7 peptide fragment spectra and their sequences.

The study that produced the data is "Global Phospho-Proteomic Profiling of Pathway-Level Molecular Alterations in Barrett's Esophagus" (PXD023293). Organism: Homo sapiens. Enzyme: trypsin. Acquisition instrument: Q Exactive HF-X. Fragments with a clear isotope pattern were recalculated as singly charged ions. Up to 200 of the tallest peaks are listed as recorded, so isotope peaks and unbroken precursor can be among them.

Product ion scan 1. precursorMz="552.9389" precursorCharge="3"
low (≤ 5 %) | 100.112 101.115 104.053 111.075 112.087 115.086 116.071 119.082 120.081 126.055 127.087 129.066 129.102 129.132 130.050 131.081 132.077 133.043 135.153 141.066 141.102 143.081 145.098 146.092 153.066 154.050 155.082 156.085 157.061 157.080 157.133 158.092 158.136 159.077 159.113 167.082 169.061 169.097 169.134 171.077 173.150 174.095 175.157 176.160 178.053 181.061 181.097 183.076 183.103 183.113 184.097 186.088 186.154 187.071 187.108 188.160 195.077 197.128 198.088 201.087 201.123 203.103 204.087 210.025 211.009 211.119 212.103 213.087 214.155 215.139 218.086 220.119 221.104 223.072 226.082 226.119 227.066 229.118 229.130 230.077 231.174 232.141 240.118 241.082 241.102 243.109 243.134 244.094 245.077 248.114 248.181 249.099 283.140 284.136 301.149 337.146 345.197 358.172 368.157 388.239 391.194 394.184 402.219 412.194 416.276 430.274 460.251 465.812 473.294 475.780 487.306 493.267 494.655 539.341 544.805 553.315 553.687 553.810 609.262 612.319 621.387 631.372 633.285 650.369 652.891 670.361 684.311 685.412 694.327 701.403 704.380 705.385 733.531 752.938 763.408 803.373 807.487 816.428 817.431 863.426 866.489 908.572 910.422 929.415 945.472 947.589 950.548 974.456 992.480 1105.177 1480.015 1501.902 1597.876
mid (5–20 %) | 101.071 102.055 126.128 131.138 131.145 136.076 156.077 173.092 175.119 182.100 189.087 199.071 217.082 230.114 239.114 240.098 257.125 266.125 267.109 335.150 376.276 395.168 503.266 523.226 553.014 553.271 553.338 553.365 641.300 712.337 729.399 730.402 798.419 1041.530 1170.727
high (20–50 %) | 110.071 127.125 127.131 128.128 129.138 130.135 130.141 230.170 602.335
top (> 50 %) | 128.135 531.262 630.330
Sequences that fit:
1. (+229.16)-DGEVVSEATQQQH: 99%
Marked peaks: Q immonium (101.07), E immonium (102.06), H immonium (110.07), H immonium 13C (111.08), reporter ion (126.13), reporter ion (127.13), reporter ion (127.13), reporter ion (128.13), reporter ion (128.14), reporter ion (129.13), reporter ion (129.14), reporter ion (130.14), reporter ion (130.14), reporter ion (131.14), reporter ion (131.15), AT-CO internal (145.10), AT-H2O internal (155.08), y1 (156.08), AT-H2O internal 13C (156.09), y1 13C (157.08), GE-CO internal (159.08), VS-CO internal (159.11), GE-H2O internal (169.06), VS-H2O internal (169.10), AT internal (173.09), AT internal 13C (174.10), EA-H2O internal (183.08), GE internal (187.07), VS internal (187.11), SE-CO internal (189.09), y3-NH3++ (198.09), SE-H2O internal (199.07), EA internal (201.09), EV-CO internal (201.12), TQ-H2O internal (212.10), SE internal (217.08), SE internal 13C (218.09), EV internal (229.12), QQ-CO internal (229.13), TQ internal (230.11), intact tag (230.17), intact tag 13C (231.17), QQ internal (257.13), y2-H2O (266.13), y2-NH3 (267.11), ATQ-H2O internal (283.14), y2 (284.14), ATQ internal (301.15), b1 (345.20), TQQ internal (358.17), y3-H2O (394.18), y3-NH3 (395.17), b2 (402.22), y3 (412.19), a3 (503.27), y4-NH3 (523.23), b3 (531.26), a4 (602.34), b4-H2O (612.32), b4 (630.33), y5 (641.30), y6-H2O (694.33), a5 (701.40), y6 (712.34), b5 (729.40), b6-H2O (798.42), b6 (816.43), b7 (945.47)

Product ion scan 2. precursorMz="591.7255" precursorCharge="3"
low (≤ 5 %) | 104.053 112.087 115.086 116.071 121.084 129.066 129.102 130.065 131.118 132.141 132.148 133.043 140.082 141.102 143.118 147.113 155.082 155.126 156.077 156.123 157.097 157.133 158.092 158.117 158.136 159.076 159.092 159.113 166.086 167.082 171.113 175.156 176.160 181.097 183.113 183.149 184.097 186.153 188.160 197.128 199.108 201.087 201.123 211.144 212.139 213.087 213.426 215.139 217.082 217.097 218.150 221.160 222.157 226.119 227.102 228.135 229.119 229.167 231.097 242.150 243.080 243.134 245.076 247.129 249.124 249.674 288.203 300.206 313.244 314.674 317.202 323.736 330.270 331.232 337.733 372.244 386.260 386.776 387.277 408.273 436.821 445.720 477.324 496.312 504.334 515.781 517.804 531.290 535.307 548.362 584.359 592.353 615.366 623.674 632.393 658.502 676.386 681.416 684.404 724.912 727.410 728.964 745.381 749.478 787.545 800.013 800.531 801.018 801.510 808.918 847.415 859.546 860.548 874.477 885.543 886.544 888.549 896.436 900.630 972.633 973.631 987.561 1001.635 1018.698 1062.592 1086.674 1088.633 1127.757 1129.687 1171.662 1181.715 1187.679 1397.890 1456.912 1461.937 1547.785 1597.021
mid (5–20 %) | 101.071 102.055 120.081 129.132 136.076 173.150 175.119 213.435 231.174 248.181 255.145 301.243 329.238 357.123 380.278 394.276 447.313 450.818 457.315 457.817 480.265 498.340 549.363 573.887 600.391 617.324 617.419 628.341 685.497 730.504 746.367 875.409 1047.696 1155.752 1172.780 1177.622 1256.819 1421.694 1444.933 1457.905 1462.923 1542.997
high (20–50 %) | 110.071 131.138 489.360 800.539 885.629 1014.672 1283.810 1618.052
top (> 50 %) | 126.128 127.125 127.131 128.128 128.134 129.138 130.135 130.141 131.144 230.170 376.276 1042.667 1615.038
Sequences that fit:
1. (+229.16)-VK(+229.16)NLELQLK(+229.16) picked at isotope +1: 99%
Marked peaks: Q immonium (101.07), E immonium (102.06), reporter ion (126.13), reporter ion (127.13), reporter ion (127.13), reporter ion (128.13), reporter ion (128.13), reporter ion (129.13), reporter ion (129.14), reporter ion (130.14), reporter ion (130.14), reporter ion (131.14), reporter ion (131.14), reporter ion 13C (132.14), reporter ion 13C (132.15), intact tag (230.17), intact tag 13C (231.17), a1 (301.24), b1 (329.24), y1 (376.28), b4++ (457.32), b4++ 13C (457.82), y2 (489.36), y3-NH3 (600.39), y3 (617.42), a2 (658.50), y4 (730.50), b3 (800.54), y5 (859.55), y5 13C (860.55), y6 (972.63), y6 13C (973.63), a5 (1014.67), b5 (1042.67), y7 (1086.67), a6 (1127.76), b6 (1155.75), b7 (1283.81)

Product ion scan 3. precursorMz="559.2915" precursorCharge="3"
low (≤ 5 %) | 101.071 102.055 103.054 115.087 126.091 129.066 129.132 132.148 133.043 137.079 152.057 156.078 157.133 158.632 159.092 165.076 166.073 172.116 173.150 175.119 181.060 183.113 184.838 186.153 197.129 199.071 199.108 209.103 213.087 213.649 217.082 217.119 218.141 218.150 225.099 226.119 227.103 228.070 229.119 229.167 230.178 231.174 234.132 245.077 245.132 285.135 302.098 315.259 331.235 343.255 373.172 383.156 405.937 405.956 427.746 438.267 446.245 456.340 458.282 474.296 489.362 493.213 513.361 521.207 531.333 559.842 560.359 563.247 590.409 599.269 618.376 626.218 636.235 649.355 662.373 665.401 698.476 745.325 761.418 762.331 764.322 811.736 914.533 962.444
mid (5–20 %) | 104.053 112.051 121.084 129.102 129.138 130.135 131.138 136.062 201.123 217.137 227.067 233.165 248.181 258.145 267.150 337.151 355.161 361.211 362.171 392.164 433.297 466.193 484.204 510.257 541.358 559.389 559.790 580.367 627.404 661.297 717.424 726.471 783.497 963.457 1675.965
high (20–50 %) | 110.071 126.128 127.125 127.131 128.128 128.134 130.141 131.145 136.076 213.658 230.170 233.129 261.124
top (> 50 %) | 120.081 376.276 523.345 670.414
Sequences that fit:
1. EDGVTPYMIFFK(+229.16): 99%
Marked peaks: a1 (102.06), M immonium (104.05), F immonium (120.08), F immonium 13C (121.08), reporter ion (126.13), reporter ion (127.13), reporter ion (127.13), reporter ion (128.13), reporter ion (128.13), reporter ion (129.13), reporter ion (129.14), reporter ion (130.14), reporter ion (130.14), reporter ion (131.14), reporter ion (131.15), reporter ion 13C (132.15), Y immonium (136.08), Y immonium 13C (137.08), VT-H2O internal (183.11), TP internal (199.11), VT internal (201.12), a2 (217.08), MI-CO internal (217.14), MI-CO internal 13C (218.14), b2-H2O (227.07), b2-H2O 13C (228.07), intact tag (230.17), intact tag 13C (231.17), PY-CO internal (233.13), PY-CO internal 13C (234.13), b2 (245.08), MI internal (245.13), GVT internal (258.15), PY internal (261.12), b3 (302.10), TPY internal (362.17), DGVT internal (373.17), y1 (376.28), b4-H2O (383.16), PYM internal (392.16), b5-H2O (484.20), TPYM internal (493.21), y2 (523.35), b6 (599.27), y3 (670.41), b7 (762.33), y4 (783.50), y5 (914.53)

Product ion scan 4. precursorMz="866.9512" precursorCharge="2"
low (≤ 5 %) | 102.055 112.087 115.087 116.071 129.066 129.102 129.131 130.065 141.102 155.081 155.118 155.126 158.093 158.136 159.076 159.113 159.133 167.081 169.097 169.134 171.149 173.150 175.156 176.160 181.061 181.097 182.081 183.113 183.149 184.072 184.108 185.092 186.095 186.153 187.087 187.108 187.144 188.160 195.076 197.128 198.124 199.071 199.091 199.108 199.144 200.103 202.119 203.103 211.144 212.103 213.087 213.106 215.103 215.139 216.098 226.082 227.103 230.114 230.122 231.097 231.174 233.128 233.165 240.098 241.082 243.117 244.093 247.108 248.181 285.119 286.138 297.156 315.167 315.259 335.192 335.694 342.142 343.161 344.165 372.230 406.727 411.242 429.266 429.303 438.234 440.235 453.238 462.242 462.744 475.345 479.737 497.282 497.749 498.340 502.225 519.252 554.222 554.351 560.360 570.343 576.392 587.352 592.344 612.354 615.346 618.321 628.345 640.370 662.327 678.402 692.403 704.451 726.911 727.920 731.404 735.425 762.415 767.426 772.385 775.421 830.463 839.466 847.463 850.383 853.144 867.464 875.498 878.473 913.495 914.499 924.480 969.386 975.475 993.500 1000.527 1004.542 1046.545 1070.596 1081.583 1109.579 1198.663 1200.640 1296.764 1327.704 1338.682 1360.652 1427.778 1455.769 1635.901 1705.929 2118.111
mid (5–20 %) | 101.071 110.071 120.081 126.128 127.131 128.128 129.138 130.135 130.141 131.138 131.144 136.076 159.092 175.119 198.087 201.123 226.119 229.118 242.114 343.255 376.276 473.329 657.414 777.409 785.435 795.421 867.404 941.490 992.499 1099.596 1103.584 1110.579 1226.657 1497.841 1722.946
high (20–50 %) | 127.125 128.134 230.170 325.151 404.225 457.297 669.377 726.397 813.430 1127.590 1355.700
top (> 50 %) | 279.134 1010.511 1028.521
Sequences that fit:
1. (+229.16)-INPDGSQSVVEVPY: 99%
Marked peaks: Q immonium (101.07), E immonium (102.06), reporter ion (126.13), reporter ion (127.13), reporter ion (127.13), reporter ion (128.13), reporter ion (128.13), reporter ion (129.13), reporter ion (129.14), reporter ion (130.14), reporter ion (130.14), reporter ion (131.14), reporter ion (131.14), Y immonium (136.08), SV-CO internal (159.11), SV-H2O internal (169.10), VP-CO internal (169.13), VV-CO internal (171.15), y1 (182.08), NP-CO internal (184.11), PD-CO internal (185.09), PD-CO internal 13C (186.10), SV internal (187.11), VP internal (197.13), SQ-H2O internal (198.09), SQ-H2O internal 13C (199.09), VV internal (199.14), VE-CO internal (201.12), NP internal (212.10), PD internal (213.09), NP internal 13C (213.11), SQ internal (216.10), VE internal (229.12), VE internal 13C (230.12), intact tag (230.17), intact tag 13C (231.17), y2 (279.13), QSV-H2O internal (297.16), QSV internal (315.17), a1 (315.26), b1 (343.26), a2 (429.30), b2 (457.30), b3 (554.35), b4 (669.38), b5 (726.40), a6 (785.44), b6-H2O (795.42), b6 (813.43), a7 (913.50), a7 13C (914.50), b7 (941.49), a8 (1000.53), b8-H2O (1010.51), b8 (1028.52), a9 (1099.60), b9-H2O (1109.58), b9 (1127.59), a10 (1198.66), b10 (1226.66), a11 (1327.70), b11-NH3 (1338.68), b11 (1355.70)

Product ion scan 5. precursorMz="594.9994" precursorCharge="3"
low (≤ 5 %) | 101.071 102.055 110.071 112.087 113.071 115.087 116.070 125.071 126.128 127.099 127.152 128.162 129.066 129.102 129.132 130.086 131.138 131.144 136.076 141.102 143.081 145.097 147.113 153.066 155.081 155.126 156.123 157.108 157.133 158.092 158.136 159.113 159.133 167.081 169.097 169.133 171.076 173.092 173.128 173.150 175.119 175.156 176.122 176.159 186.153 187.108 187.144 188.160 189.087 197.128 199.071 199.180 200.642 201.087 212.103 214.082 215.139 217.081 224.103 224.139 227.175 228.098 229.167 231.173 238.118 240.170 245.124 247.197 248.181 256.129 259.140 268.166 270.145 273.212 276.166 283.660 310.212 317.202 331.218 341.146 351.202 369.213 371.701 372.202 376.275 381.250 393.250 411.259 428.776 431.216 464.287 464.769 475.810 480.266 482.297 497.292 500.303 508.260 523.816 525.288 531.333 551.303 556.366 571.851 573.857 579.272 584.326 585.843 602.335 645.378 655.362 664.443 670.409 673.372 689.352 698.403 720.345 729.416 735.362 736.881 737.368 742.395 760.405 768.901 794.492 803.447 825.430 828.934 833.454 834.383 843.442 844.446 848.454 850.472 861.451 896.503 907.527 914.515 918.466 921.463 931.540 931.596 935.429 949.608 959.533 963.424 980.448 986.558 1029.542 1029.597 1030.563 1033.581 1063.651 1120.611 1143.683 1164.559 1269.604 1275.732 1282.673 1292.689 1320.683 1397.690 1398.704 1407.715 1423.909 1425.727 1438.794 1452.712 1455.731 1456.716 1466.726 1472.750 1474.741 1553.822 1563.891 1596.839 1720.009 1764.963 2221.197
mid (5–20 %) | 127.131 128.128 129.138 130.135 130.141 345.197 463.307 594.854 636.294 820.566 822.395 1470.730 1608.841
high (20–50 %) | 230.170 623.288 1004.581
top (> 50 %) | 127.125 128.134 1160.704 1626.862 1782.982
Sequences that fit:
1. (+229.16)-DYDPNEK(+229.16)SK(+229.16): 99%
Marked peaks: E immonium (102.06), reporter ion (126.13), reporter ion (127.13), reporter ion (127.13), reporter ion (128.13), reporter ion (128.13), reporter ion (129.13), reporter ion (129.14), reporter ion (130.14), reporter ion (130.14), reporter ion (131.14), reporter ion (131.14), Y immonium (136.08), intact tag (230.17), intact tag 13C (231.17), a1 (317.20), PNE internal (341.15), b1 (345.20), y1 (376.28), y2 (463.31), a2 (480.27), b2 (508.26), y5-NH3++ (523.82), y6-H2O++ (571.85), b3 (623.29), PNEK(+229.16) internal (698.40), b4 (720.35), y3 (820.57), b5 (834.38), y4-H2O (931.60), a6 (935.43), y4 (949.61), b6 (963.42), y5 (1063.65), y6-NH3 (1143.68), y6 (1160.70), y7 (1275.73), a7 (1292.69), b7 (1320.68), b8 (1407.72), y8 (1438.79), precursor (1782.98)

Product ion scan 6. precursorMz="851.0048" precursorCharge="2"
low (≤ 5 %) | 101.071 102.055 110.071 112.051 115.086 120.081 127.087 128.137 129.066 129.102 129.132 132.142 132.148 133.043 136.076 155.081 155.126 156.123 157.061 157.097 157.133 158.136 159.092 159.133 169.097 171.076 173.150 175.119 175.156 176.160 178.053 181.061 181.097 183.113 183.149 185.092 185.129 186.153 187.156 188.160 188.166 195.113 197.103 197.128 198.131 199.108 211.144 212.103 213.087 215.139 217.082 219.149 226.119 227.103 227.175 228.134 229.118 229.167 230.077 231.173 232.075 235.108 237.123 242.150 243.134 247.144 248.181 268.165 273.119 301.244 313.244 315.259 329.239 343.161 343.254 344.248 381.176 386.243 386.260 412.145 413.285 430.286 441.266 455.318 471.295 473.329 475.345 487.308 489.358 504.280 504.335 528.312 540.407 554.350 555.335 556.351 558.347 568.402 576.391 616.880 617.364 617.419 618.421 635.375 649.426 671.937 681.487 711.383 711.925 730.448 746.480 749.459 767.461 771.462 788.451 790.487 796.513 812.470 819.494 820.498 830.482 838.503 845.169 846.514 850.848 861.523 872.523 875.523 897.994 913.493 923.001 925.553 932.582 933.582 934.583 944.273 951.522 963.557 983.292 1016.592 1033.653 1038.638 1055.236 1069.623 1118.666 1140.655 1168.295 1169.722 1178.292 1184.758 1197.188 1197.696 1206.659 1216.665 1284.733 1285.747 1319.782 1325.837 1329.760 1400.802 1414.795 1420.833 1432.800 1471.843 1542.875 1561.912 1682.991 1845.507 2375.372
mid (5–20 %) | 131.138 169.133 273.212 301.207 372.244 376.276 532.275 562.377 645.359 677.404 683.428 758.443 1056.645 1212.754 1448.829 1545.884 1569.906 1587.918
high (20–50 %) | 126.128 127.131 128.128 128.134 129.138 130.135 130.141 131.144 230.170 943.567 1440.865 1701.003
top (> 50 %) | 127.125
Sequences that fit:
1. (+229.16)-AAC(+57.02)LLPK(+229.16)LDEL: 99%
Marked peaks: E immonium (102.06), reporter ion (126.13), reporter ion (127.13), reporter ion (127.13), reporter ion (128.13), reporter ion (128.13), reporter ion (128.14), reporter ion (129.13), reporter ion (129.14), reporter ion (130.14), reporter ion (130.14), reporter ion (131.14), reporter ion (131.14), reporter ion 13C (132.14), reporter ion 13C (132.15), C(cam) immonium (133.04), intact tag (230.17), intact tag 13C (231.17), y2-H2O (243.13), a1 (273.21), b1 (301.21), a2 (344.25), b2 (372.24), a3 (504.28), b3 (532.28), LPK(+229.16) internal (568.40), a4 (617.36), b4 (645.36), LLPK(+229.16) internal (681.49), PK(+229.16)LD internal (683.43), b9-H2O++ (711.93), a5 (730.45), b5 (758.44), PK(+229.16)LDE internal (812.47), y5 (846.51), y6-H2O (925.55), y6 (943.57), y7-H2O (1038.64), y7 (1056.65), a7 (1184.76), b7 (1212.75), b8 (1325.84), y9 (1329.76), y10 (1400.80), b9 (1440.87), b10 (1569.91), precursor (1701.00)

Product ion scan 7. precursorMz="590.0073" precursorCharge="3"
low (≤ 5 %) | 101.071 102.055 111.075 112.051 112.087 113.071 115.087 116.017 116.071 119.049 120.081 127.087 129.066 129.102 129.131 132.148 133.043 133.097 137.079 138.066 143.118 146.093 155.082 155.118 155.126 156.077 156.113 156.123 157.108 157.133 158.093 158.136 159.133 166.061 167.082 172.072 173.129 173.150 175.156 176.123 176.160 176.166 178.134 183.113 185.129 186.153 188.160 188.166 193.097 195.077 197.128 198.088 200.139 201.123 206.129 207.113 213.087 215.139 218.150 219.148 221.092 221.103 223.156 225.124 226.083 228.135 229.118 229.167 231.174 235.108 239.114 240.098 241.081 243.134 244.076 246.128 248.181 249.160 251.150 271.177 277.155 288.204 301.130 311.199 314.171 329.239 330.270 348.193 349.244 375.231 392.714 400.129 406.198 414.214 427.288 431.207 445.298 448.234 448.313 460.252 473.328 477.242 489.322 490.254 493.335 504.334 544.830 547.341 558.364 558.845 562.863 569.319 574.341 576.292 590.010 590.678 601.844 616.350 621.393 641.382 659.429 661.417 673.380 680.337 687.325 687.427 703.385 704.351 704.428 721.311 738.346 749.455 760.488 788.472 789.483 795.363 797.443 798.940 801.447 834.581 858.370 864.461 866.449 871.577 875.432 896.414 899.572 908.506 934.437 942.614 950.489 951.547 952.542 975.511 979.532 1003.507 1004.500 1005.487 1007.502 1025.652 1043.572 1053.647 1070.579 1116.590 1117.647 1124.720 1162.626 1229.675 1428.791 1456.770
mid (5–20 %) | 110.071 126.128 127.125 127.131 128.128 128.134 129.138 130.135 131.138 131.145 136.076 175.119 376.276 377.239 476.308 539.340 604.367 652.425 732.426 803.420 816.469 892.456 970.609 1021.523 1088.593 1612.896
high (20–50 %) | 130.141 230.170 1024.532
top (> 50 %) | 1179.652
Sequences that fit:
1. ISK(+229.16)EEYHLYK(+229.16): 99%
Marked peaks: E immonium (102.06), H immonium (110.07), H immonium 13C (111.08), reporter ion (126.13), reporter ion (127.13), reporter ion (127.13), reporter ion (128.13), reporter ion (128.13), reporter ion (129.13), reporter ion (129.14), reporter ion (130.14), reporter ion (130.14), reporter ion (131.14), reporter ion (131.15), reporter ion 13C (132.15), Y immonium (136.08), Y immonium 13C (137.08), a2 (173.13), b2-H2O (183.11), b2 (201.12), intact tag (230.17), intact tag 13C (231.17), y1 (376.28), y2 (539.34), precursor+++ (590.01), y3 (652.43), a4 (659.43), b4 (687.43), a5 (788.47), y4 (789.48), b5 (816.47), y5 (952.54), b6 (979.53), a7 (1088.59), b7 (1116.59), b8 (1229.68)